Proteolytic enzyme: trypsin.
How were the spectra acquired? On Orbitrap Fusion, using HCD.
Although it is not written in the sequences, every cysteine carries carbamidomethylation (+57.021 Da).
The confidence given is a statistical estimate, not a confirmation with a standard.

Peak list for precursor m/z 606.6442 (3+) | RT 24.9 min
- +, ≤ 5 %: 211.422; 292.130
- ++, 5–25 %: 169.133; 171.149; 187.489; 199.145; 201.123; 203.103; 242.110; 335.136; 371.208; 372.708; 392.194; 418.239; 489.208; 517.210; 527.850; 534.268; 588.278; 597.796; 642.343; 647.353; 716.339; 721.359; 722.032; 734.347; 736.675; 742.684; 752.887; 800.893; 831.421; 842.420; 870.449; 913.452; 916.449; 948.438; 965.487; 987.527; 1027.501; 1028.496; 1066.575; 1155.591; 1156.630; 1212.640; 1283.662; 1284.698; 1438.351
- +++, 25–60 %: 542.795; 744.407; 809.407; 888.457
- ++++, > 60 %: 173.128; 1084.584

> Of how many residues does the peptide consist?
Its length is 18 residues.

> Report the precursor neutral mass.
Using (m/z − 1.00728) × 3, the mass is 1816.911 Da.

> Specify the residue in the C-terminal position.
Lysine, written K.

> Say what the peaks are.
371.208 y(3) | 534.268 y(4) | 647.353 y(5) | 744.407 y(6) | 372.708 y(6)^2 | 888.457 y(8) | 987.527 y(9) | 1084.584 y(10) | 542.795 y(10)^2 | 1212.640 y(12) | 1283.662 y(13) | 642.343 y(13)^2 | 809.407 y(16)^2 | 201.123 b(2) | 734.347 b(8) | 870.449 y(8)-H2O | 1066.575 y(10)-H2O | 800.893 y(16)-NH3^2 | 588.278 b(6)-H2O | 716.339 b(8)-H2O | 913.452 b(10)-NH3 | 173.128 a(2) | 292.130 internal-GYA | 335.136 internal-NGY

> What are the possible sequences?
TVNGYAGAPVGSPIYHSK
How sure: 99%

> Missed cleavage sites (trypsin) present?
None present.

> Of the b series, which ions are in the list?
b2 and b8.

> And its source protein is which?
Uncharacterized protein (FEAC_15460, A0A0D8FV03), residues 50 to 67.